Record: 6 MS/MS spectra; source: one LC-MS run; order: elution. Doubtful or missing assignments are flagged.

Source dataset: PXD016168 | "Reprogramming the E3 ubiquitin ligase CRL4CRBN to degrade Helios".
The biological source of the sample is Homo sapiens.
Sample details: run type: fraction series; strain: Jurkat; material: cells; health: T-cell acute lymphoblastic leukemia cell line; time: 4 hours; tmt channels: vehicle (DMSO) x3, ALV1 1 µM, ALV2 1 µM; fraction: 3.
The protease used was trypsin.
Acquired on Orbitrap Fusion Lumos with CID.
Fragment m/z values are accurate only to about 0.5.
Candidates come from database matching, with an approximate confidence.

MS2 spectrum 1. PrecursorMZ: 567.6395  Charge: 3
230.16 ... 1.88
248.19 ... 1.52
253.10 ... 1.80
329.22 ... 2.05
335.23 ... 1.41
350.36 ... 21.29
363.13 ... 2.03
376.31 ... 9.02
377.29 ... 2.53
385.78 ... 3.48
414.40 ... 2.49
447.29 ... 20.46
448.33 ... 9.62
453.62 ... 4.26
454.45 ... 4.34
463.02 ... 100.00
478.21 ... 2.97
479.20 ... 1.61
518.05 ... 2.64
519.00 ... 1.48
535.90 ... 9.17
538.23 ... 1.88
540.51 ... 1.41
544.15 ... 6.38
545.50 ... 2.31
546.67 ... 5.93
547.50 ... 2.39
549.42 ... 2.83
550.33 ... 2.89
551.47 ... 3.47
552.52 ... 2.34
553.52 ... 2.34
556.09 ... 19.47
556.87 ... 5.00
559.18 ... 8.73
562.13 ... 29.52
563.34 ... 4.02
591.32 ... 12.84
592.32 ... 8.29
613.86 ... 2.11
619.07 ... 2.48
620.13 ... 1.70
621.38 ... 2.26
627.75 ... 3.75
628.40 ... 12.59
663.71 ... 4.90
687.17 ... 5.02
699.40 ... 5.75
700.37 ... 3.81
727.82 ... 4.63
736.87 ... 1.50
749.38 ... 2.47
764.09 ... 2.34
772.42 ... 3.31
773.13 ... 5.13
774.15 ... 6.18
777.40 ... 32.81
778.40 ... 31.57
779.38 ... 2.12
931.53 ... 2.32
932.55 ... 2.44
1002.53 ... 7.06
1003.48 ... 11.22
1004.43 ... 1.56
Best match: [TMT6plex]-VFN[Deamidated]GEPGAHDAK[TMT6plex]
Confidence: 98%
Other contenders: -
PTMs: a TMT 6/10/11-plex tag on the N-terminus, deamidation on N3 and a TMT 6/10/11-plex tag on K12
Calculated monoisotopic mass: 1699.8935 Da
Mass error: +1.8 ppm
Explained intensity: 50%
Species: Homo sapiens
Order not fixed by the main ion series: F2-N3, G4-E5, H9-D10
Assignments: b1+ (329.22) | y4++ (350.36) | y1+ (376.31) | y1+ 13C (377.29) | y6++ (414.40) | y2+ (447.29) | y7++ (463.02) | y9++ (556.09) | b3+ (591.32) | b10++ (627.75) | y4+ (699.40) | a5+ (749.38) | b5+ (777.40) | b7+ (931.53) | b8+ (1002.53)

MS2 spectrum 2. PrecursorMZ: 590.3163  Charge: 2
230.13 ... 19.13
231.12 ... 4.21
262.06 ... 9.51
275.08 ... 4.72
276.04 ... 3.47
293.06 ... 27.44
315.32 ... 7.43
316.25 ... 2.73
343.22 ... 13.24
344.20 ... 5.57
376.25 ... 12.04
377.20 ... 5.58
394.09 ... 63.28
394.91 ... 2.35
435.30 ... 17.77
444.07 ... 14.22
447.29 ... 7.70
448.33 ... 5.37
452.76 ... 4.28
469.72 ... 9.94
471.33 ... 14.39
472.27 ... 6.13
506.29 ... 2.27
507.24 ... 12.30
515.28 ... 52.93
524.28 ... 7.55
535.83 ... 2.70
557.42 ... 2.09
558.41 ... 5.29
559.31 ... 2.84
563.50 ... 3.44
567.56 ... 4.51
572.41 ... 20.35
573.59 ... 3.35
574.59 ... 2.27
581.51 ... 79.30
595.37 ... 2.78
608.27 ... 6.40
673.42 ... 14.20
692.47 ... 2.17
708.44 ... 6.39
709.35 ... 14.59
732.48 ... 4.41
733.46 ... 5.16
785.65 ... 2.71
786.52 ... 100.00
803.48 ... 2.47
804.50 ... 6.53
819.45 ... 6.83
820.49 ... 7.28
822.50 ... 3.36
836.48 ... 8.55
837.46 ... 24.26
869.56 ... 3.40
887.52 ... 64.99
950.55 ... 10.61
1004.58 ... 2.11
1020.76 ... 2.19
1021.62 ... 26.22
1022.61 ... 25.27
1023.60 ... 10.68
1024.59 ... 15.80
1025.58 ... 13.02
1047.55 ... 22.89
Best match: [TMT6plex]-LQTTLTC[Carbamidomethyl]N
Confidence: 99%
Other contenders: -
PTMs: a TMT 6/10/11-plex tag on the N-terminus and carbamidomethylation on C7
Calculated monoisotopic mass: 1178.6168 Da
Mass error: +1.0 ppm
Explained intensity: 58%
Species: Homo sapiens
Order not fixed by the main ion series: none
Assignments: y2-H2O+ (275.08) | y2+ (293.06) | a1+ (315.32) | b1+ (343.22) | y3+ (394.09) | y3+ 13C (394.91) | b2+ (471.33) | b2+ 13C (472.27) | y4+ (507.24) | b3+ (572.41) | b3+ 13C (573.59) | parent-H2O++ (581.51) | y5+ (608.27) | b4+ (673.42) | y6+ (709.35) | b5+ (786.52) | y7-H2O+ (819.45) | y7+ (837.46) | b6-H2O+ (869.56) | b6+ (887.52) | b7+ (1047.55)

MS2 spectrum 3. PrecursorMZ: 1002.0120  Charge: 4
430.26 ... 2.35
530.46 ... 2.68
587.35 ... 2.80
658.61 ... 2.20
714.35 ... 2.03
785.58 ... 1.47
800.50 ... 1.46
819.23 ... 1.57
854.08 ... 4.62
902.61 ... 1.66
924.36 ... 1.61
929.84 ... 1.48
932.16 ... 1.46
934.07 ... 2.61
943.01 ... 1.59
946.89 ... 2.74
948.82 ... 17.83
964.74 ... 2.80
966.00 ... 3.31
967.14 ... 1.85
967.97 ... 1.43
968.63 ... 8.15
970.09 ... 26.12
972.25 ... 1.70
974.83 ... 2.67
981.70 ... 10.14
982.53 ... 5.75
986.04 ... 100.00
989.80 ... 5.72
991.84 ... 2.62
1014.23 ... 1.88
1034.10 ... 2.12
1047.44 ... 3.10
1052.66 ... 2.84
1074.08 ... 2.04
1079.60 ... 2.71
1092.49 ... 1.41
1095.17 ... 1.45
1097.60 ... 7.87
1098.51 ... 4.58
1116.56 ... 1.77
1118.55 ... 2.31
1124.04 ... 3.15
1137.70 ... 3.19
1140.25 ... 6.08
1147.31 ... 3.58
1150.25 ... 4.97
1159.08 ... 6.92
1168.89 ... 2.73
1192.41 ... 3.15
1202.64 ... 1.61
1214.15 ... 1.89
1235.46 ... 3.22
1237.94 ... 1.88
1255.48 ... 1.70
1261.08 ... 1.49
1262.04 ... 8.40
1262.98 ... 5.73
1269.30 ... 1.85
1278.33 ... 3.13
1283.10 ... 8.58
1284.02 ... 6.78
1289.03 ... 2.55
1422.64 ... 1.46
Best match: [TMT6plex]-AEAAAAAM[Oxidation]ATPARPGEAEDAAERPLQDEPAAAAGPGK[TMT6plex] with an M+1 precursor
Confidence: 98%
Other contenders: -
PTMs: a TMT 6/10/11-plex tag on the N-terminus, oxidation on M8 and a TMT 6/10/11-plex tag on K37
Calculated monoisotopic mass: 4003.0111 Da
Explained intensity: 20%
Species: Homo sapiens
Order not fixed by the main ion series: A1-E2, A7-E16, A17-D19, A20-D27, P29-A33, P35-K37
Assignments: b2+ (430.26) | y3+ (530.46) | y4+ (587.35) | b6+ (714.35) | y9+ (968.63) | b27+++ (970.09) | y18++ (989.80) | y10-H2O+ (1079.60) | y10+ (1097.60) | y10+ 13C (1098.51) | y21++ (1147.31)

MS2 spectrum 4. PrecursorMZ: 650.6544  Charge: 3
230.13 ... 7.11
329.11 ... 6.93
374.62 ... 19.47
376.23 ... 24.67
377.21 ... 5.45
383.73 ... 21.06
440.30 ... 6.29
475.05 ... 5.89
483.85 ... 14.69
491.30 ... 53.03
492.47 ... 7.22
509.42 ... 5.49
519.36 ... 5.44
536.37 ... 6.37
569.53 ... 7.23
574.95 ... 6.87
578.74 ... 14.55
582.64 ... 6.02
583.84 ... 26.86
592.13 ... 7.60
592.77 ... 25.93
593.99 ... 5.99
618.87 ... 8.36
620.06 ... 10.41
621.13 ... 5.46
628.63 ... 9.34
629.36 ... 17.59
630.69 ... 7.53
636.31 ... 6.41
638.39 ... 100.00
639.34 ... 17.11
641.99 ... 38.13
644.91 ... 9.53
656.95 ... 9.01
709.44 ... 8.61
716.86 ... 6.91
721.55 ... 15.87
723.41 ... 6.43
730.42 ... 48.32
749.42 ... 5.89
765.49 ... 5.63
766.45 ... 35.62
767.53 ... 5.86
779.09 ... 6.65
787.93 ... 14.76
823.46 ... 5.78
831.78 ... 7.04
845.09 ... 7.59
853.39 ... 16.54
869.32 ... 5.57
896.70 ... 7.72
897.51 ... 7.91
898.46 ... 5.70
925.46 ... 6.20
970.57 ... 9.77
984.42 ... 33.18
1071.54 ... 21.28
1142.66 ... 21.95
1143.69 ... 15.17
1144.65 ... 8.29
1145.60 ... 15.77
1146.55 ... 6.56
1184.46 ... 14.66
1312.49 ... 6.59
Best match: DEMETHLQSLQFDK[TMT6plex]
Confidence: 99%
Other contenders: -
PTMs: a TMT 6/10/11-plex tag on K14
Calculated monoisotopic mass: 1948.9403 Da
Mass error: +0.5 ppm
Explained intensity: 60%
Species: Homo sapiens
Order not fixed by the main ion series: D1-E2, M3-E4, T5-Q8
Assignments: y1+ (376.23) | y1+ 13C (377.21) | y4++ (383.73) | y5++ (440.30) | b8-H2O++ or y6++ (483.85) | y2+ (491.30) | y2+ 13C (492.47) | b9++ (536.37) | b10-H2O++ (583.84) | b10++ (592.77) | y3+ (638.39) | y3+ 13C (639.34) | parent-H2O+++ (644.91) | b11++ (656.95) | b12-H2O++ (721.55) | y10++ (723.41) | b12++ (730.42) | y4-NH3+ (749.42) | y4+ (766.45) | y4+ 13C (767.53) | y11++ or b13++ (787.93) | y12++ (853.39) | b8+ (984.42) | b9+ (1071.54) | b10+ (1184.46) | b11+ (1312.49)

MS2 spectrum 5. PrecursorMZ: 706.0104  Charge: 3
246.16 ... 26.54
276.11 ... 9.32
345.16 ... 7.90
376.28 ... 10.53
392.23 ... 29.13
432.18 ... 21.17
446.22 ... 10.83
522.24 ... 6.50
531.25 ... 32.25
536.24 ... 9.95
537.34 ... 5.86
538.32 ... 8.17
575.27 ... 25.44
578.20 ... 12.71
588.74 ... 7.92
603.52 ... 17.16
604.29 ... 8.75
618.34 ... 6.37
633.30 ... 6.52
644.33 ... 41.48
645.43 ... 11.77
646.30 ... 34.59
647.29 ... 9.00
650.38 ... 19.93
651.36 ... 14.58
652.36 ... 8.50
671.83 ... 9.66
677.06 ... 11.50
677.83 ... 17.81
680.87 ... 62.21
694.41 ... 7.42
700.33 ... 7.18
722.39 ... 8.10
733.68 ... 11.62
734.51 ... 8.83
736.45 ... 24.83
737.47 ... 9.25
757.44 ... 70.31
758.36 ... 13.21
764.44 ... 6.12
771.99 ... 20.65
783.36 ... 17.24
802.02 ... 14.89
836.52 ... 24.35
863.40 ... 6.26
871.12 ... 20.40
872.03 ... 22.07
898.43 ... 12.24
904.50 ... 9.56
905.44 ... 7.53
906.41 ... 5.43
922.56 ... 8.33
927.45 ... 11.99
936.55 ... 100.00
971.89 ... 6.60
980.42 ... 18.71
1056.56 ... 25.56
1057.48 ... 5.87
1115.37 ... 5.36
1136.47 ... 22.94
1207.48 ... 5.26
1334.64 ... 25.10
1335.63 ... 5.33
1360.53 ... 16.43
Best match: [TMT6plex]-ESAQC[Carbamidomethyl]VGDEFLN[Deamidated]C[Carbamidomethyl]K[TMT6plex]
Confidence: 80%
Other contenders: -
Assignments: y1+ (376.28) | b2+ (446.22) | y2+ (536.24) | y7++ (578.20) | b9++ (603.52) | y3-H2O+ (633.30) | b10++ (677.06) | parent-H2O+++ (700.33) | b11++ (733.68) | y10++ (736.45) | y4+ (764.44) | b6+ (904.50) | b10-H2O+ (1334.64) | b10-H2O+ 13C (1335.63)

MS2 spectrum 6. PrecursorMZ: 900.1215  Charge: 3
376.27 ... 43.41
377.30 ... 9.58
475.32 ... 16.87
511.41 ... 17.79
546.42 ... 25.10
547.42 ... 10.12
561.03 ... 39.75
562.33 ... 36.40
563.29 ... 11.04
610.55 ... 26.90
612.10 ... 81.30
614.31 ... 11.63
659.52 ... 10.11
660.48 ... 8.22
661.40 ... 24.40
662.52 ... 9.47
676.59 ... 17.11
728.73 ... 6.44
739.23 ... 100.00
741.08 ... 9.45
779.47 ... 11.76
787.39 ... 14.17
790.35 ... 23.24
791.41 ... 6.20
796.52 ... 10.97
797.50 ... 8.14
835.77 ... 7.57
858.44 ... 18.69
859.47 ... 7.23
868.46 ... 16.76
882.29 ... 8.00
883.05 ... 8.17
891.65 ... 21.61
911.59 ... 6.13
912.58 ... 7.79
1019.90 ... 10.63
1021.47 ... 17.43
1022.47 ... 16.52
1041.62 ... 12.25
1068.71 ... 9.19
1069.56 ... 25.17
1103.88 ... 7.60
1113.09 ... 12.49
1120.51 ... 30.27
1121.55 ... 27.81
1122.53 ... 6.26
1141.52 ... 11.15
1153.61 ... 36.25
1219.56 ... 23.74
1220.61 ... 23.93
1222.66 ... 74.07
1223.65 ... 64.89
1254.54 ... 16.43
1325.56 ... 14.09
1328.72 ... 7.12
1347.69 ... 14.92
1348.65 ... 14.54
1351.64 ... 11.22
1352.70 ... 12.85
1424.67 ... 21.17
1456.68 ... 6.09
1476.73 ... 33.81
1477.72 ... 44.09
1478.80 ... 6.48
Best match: [TMT6plex]-D[Dehydrated]GSC[Carbamidomethyl]GVAYVVQEPGDYEVSVK[TMT6plex]
Confidence: 55%
Other contenders: [TMT6plex]-DGS[Dehydrated]C[Carbamidomethyl]GVAYVVQEPGDYEVSVK[TMT6plex] [30%]
The doubt is over which residue is modified.
Species: Homo sapiens
Assignments (first sequence): y1+ (376.27) | y1+ 13C (377.30) | y2+ (475.32) | b8++ (511.41) | b9++ (561.03) | y3+ (562.33) | y3+ 13C (563.29) | b10++ (610.55) | y9++ (612.10) | y4+ (661.40) | y4+ 13C (662.52) | y10++ (676.59) | b12++ (739.23) | b6+ (787.39) | y5+ or y12++ (790.35) | b7+ (858.44) | b7+ 13C (859.47) | b17++ (1019.90) | b8+ (1021.47) | y7+ (1068.71) | b9+ (1120.51) | b10+ (1219.56) | y9+ (1222.66) | y9+ 13C (1223.65) | b11+ (1347.69) | b11+ 13C (1348.65) | y10+ (1351.64) | b12+ (1476.73)